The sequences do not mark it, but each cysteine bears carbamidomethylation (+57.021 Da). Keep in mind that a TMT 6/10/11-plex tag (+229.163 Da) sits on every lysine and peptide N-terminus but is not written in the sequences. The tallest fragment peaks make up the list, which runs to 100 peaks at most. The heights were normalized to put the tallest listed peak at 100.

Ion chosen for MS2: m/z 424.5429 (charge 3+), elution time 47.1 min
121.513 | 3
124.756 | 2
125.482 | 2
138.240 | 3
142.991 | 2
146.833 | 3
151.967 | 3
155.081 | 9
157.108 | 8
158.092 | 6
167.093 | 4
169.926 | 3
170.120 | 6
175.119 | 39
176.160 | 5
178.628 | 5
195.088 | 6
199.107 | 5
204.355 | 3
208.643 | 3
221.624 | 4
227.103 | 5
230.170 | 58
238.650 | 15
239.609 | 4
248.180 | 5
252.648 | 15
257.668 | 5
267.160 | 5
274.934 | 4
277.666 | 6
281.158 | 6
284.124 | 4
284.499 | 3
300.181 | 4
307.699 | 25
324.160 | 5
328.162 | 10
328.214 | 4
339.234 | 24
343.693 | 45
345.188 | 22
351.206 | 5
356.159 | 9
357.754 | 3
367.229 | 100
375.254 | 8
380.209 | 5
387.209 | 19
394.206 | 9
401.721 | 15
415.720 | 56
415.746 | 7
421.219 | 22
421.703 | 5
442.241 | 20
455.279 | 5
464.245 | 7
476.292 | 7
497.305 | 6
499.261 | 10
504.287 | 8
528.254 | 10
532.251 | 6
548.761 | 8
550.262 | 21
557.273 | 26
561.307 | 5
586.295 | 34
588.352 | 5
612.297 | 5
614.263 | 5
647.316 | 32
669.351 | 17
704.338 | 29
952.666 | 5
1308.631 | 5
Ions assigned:
ion	m/z
y1	175.12
y4	614.26
y5++	356.16
b1	367.23
b2	504.29
b2++	252.65
b3	561.31
b3++	281.16
b5++	394.21
y1-H2O	157.11
y1-NH3	158.09
y3-CH4SO	421.22
y4-CH4SO	550.26
y5-CH4SO	647.32
y5-CH4SO++	324.16
y6-CH4SO	704.34
a1	339.23
a2	476.29
int. GPE	284.12
intact tag	230.17
Best candidate: HHGPEYM[Oxidation]R
Assignment confidence: 0.98
Modified residues: oxidation on M7 | Molecular formula: C52[13C]4H83N16[15N]O15S | Explained intensity: 44% | Cleavages seen: 6 of 7 | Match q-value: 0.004 | Measured neutral mass: 1270.607 Da | Peptide ends: one end was not made by the enzyme | Order taken from the database: Y6-M7

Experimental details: Species sampled: Homo sapiens. Protease for the digest: trypsin. Precursors were fragmented using HCD; instrument: Q Exactive.